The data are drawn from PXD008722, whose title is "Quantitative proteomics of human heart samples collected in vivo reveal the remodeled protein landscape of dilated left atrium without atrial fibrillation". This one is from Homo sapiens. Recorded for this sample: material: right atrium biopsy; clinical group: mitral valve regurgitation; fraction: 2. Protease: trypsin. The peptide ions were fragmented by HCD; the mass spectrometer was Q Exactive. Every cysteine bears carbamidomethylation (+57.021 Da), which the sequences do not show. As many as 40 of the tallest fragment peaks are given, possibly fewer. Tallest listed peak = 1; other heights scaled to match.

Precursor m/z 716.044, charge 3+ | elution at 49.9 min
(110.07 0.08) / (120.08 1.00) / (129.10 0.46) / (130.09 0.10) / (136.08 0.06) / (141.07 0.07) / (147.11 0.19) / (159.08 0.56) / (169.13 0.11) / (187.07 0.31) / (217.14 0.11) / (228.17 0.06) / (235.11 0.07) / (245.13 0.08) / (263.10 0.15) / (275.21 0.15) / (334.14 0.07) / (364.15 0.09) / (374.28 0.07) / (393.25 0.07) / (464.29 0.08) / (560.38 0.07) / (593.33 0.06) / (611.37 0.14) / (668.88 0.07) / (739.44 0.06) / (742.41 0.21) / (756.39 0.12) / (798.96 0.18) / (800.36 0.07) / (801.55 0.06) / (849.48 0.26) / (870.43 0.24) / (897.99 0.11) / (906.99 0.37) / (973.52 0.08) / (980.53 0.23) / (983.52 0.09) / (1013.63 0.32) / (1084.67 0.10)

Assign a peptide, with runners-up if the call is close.
DAFDTLFDHAPDKLSVVKK
Confidence: 0.99

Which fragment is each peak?
147.11 is y1, 275.21 is y2, 374.28 is y3, 560.38 is y5, 801.55 is y7, 1013.63 is y9, 1084.67 is y10, 611.37 is y11(2+), 668.88 is y12(2+), 742.41 is y13(2+), 798.96 is y14(2+), 849.48 is y15(2+), 906.99 is y16(2+), 980.53 is y17(2+), 187.07 is b2, 334.14 is b3, 129.10 is y1-18, 130.09 is y1-17, 897.99 is y16-18(2+), 159.08 is a2, 228.17 is int VK, 235.11 is int FD-28, 263.10 is int FD, 364.15 is int FDT, 110.07 is imm(H), 120.08 is imm(F)

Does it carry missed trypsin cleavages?
2 in total, after K13 and K18.